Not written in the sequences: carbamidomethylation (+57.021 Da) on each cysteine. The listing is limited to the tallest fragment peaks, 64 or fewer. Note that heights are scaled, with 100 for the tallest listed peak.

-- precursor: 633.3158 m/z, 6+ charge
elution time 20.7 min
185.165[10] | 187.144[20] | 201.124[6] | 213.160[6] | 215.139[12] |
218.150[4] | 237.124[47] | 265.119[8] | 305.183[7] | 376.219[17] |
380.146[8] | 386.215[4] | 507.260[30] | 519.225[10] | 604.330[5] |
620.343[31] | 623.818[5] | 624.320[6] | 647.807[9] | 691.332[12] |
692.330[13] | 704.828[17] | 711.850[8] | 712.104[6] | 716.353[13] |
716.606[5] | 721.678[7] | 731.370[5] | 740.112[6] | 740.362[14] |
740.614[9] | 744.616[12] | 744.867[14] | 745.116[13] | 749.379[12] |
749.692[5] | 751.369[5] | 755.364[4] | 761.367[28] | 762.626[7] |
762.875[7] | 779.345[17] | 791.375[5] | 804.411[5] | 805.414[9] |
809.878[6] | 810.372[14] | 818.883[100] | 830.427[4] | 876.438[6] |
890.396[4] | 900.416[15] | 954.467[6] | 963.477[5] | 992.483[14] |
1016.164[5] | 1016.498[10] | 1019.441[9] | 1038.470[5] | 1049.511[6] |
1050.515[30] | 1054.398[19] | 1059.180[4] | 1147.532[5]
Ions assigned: y2-NH3 201.124, y2 218.150, y3 305.183, y4 376.219, y5 507.260, b6 604.330, y6 620.343, b20 3+ 721.678, y7-H2O 731.370, y7 749.379, b21 3+ 755.364, b8 830.427, b27 3+ 954.467, b28 3+ 992.483, b29 3+ 1016.164, y20-NH3 2+ 1016.498, b30 3+ 1059.180
Proposed peptide: KLSSSTPEEPDHNKPVEGTETATRPATNAELMASAK (probable, 90%)
Modifications: none
Theoretical neutral mass: 3793.8429 Da
Error: +2.2 ppm
Share of listed intensity explained: 22%
Bond coverage: 12 of 35
Precursor neutral mass: 3793.851 Da
Looks chimeric with: TYDLNFKEENNNGSQK (3+, m/z 634.29): b2 265.119, b3 380.146, y8 890.396, y9 1019.441, y10 1147.532

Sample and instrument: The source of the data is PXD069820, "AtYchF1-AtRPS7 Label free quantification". The sample material stems from Arabidopsis thaliana. The digestion used trypsin. Instrument: Orbitrap Fusion Lumos (fragmentation by HCD).